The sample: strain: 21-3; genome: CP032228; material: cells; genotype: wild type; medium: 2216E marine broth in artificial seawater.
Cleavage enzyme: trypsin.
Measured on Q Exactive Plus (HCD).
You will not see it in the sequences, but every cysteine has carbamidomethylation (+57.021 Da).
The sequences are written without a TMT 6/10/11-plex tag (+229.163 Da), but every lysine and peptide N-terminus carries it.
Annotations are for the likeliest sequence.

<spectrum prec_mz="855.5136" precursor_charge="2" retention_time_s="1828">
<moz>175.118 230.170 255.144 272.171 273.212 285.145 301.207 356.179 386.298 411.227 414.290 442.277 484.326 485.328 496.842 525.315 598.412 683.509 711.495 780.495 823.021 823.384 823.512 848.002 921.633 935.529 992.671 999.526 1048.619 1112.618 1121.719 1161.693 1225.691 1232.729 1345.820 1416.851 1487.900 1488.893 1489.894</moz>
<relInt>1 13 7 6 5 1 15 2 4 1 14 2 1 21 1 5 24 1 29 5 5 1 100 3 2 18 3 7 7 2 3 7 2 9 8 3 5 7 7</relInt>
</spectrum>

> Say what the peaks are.
823.512 → prec-CH4SO++
711.495 → b(5)+
598.412 → b(4)+
485.328 → b(3)+
935.529 → y(9)-CH4SO+
301.207 → b(1)+
414.290 → b(2)+
230.170 → whole tag
1232.729 → y(12)-CH4SO+
1345.820 → y(13)-CH4SO+
1161.693 → y(11)-CH4SO+
1048.619 → y(10)-CH4SO+
999.526 → y(9)+
255.144 → y(2)-NH3+
272.171 → y(2)+
525.315 → y(5)-CH4SO+
273.212 → a(1)+
386.298 → a(2)+
992.671 → b(8)+
1121.719 → b(9)+
921.633 → b(7)+
1225.691 → y(11)+
1112.618 → y(10)+
442.277 → y(4)+
411.227 → int(PLAE)
175.118 → y(1)+

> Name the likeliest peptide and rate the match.
ALALLPLAEM[+15.9949]GIPR (confidence 0.99)

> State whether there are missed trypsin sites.
None were missed.